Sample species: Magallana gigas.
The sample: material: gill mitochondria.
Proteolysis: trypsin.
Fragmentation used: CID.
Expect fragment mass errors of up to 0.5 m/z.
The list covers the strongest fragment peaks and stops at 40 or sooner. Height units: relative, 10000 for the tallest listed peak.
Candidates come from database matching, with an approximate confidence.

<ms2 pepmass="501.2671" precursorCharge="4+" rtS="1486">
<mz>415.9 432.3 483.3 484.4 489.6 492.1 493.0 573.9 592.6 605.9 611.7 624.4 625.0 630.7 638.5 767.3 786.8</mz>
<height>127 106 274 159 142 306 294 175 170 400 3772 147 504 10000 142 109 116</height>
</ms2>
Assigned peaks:
mz,ion
611.7,y16+++
630.7,y17+++
Top hit: LGGNKEQETNEKEIIATK [very likely]
Modifications: none | Molecular formula: C84H144N24O32 | Calculated monoisotopic mass: 2001.0378 Da | Precursor error: +0.7 ppm | Matched intensity: 81% | Bonds covered: 2 of 17 | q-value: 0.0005